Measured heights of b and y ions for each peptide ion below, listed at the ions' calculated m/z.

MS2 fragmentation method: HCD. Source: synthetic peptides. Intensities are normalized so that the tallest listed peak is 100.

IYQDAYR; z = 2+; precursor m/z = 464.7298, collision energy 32
175.119 16% "y_1"
277.155 9% "b_2"
338.182 5% "y_2"
408.188 3% "y_6²⁺"
409.219 35% "y_3"
524.246 39% "y_4"
652.305 100% "y_5"
815.368 66% "y_6"

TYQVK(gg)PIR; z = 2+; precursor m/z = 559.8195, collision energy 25
175.119 11% "y_1"
265.118 37% "b_2"
363.735 2% "y_5²⁺"
385.256 65% "y_3"
393.177 40% "b_3"
427.764 51% "y_6²⁺"
492.245 15% "b_4"
509.296 18% "y_7²⁺"
627.394 64% "y_4"
726.462 82% "y_5"
734.383 24% "b_5"
854.521 100% "y_6"
944.520 6% "b_7"
1017.584 2% "y_7"

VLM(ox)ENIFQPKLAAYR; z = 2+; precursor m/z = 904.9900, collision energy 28
175.119 13% "y_1"
213.160 10% "b_2"
338.182 5% "y_2"
360.195 10% "b_3"
409.219 9% "y_3"
480.257 17% "y_4"
489.238 7% "b_4"
593.341 9% "y_5"
603.281 12% "b_5"
660.875 18% "y_11²⁺"
716.365 26% "b_6"
725.396 9% "y_12²⁺"
798.914 53% "y_13²⁺"
818.488 100% "y_7"
855.456 24% "y_14²⁺"
863.433 10% "b_7"
946.547 41% "y_8"
991.492 15% "b_8"
1093.615 93% "y_9"
1206.699 22% "y_10"
1216.639 4% "b_10"
1320.742 22% "y_11"
1329.724 4% "b_11"
1449.785 19% "y_12"
1596.820 7% "y_13"

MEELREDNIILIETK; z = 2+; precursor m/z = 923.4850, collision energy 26
147.113 20% "y_1"
248.160 100% "y_2"
377.203 56% "y_3"
490.287 51% "y_4"
565.761 35% "b_9²⁺"
603.371 60% "y_5"
622.303 49% "b_10²⁺"
678.845 68% "b_11²⁺"
716.455 20% "y_6"
728.922 35% "y_12²⁺"
735.387 25% "b_12²⁺"
793.443 39% "y_13²⁺"
799.908 8% "b_13²⁺"
903.388 28% "b_7"
943.582 22% "y_8"
1130.515 35% "b_9"
1243.599 78% "b_10"
1356.683 55% "b_11"
1469.767 54% "b_12"
1598.809 35% "b_13"

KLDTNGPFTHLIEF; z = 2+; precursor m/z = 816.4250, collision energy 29
166.086 3% "y_1"
242.186 5% "b_2"
295.129 5% "y_2"
357.213 10% "b_3"
408.213 5% "y_3"
458.261 2% "b_4"
521.297 2% "y_4"
556.280 87% "b_10²⁺"
572.304 2% "b_5"
612.822 100% "b_11²⁺"
629.325 4% "b_6"
658.356 6% "y_5"
669.364 60% "b_12²⁺"
733.886 66% "b_13²⁺"
752.378 1% "y_13²⁺"
759.404 3% "y_6"
873.446 4% "b_8"
974.494 15% "b_9"
1003.525 3% "y_8"
1060.546 5% "y_9"
1111.553 12% "b_10"
1174.589 2% "y_10"
1224.637 9% "b_11"
1275.637 4% "y_11"
1337.721 3% "b_12"
1390.664 4% "y_12"

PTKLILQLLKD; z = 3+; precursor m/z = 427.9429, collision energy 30
134.045 24% "y_1"
199.108 13% "b_2"
262.140 100% "y_2"
277.189 12% "b_5²⁺"
327.203 25% "b_3"
333.731 7% "b_6²⁺"
365.229 5% "y_6²⁺"
375.224 41% "y_3"
397.760 8% "b_7²⁺"
440.287 47% "b_4"
454.302 5% "b_8²⁺"
488.308 48% "y_4"
542.360 7% "y_9²⁺"
553.371 36% "b_5"
592.884 11% "y_10²⁺"
616.366 28% "y_5"
666.455 16% "b_6"
729.451 22% "y_6"
794.513 12% "b_7"
842.535 9% "y_7"
907.598 10% "b_8"
955.619 12% "y_8"

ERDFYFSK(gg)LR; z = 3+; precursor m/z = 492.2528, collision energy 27
175.119 8% "y_1"
265.674 2% "y_3²⁺"
288.203 17% "y_2"
309.190 14% "y_4²⁺"
356.158 2% "b_5²⁺"
382.724 17% "y_5²⁺"
401.178 8% "b_3"
429.693 1% "b_6²⁺"
464.256 2% "y_6²⁺"
530.341 31% "y_3"
548.246 53% "b_4"
617.373 100% "y_4"
673.354 1% "y_9²⁺"
711.310 93% "b_5"
764.441 43% "y_5"
858.378 19% "b_6"
927.505 1% "y_6"
945.410 5% "b_7"

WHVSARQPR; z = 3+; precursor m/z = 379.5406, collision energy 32
175.119 12% "y_1"
272.172 15% "y_2"
314.188 3% "y_5²⁺"
324.146 14% "b_2"
357.704 35% "y_6²⁺"
400.230 9% "y_3"
407.238 100% "y_7²⁺"
423.214 1% "b_3"
475.768 90% "y_8²⁺"
481.751 2% "b_8²⁺"
581.283 2% "b_5"
714.401 5% "y_6"
813.469 2% "y_7"

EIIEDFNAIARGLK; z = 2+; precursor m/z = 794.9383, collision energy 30
147.113 44% "y_1"
243.134 100% "b_2"
260.197 8% "y_2"
317.218 14% "y_3"
356.218 26% "b_3"
473.319 17% "y_4"
485.261 4% "b_4"
495.298 15% "y_9²⁺"
544.357 48% "y_5"
552.812 13% "y_10²⁺"
600.288 13% "b_5"
617.333 39% "y_11²⁺"
657.441 29% "y_6"
673.875 63% "y_12²⁺"
728.478 35% "y_7"
730.417 8% "y_13²⁺"
842.521 37% "y_8"
989.589 33% "y_9"
1104.616 41% "y_10"
1233.659 72% "y_11"
1346.743 25% "y_12"
1442.764 6% "b_13"